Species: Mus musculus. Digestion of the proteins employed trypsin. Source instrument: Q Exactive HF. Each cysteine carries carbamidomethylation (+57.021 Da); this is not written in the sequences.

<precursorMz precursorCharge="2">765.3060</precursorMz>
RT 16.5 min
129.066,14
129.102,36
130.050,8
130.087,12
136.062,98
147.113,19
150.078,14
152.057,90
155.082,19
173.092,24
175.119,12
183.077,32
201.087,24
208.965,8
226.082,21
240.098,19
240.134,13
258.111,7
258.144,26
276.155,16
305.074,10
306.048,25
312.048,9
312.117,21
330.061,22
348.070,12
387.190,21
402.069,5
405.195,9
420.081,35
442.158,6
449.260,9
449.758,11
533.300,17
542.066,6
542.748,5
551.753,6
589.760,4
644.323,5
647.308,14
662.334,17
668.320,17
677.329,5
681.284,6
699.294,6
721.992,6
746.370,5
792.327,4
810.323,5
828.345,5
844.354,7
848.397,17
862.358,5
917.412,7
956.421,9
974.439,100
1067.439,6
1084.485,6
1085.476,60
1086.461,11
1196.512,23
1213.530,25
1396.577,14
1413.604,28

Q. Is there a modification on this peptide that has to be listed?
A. Yes, it is modified: phosphorylation on S6.

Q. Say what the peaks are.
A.
- 147.113: y1 +K
- 276.155: y2 +E
- 405.195: y3 +E
- 533.300: y4 +K
- 662.334: y5 +E
- 848.397: y7 +GE
- 201.087: b2 +EA
- 129.102: y1-H2O
- 130.087: y1-NH3
- 258.144: y2-H2O
- 387.190: y3-H2O
- 644.323: y5-H2O
- 917.412: y8-H3PO4
- 974.439: y9-H3PO4
- 551.753: y10-H3PO4 2+
- 183.077: b2-H2O
- 312.117: b3-H2O
- 173.092: a2

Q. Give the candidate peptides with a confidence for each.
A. EAEQGS[Phospho]GEEKEEK [confident, 99%]

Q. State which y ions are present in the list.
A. y1, y2, y3, y4, y5 and y7.

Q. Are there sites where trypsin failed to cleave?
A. 1, namely after K10.

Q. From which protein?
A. ATP-binding cassette sub-family F member 1 (Abcf1, Q6P542), residues 220 to 232.

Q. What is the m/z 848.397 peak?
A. The identity of the m/z 848.397 peak is y7: the last 7 residues (GEEKEEK), charge 1+.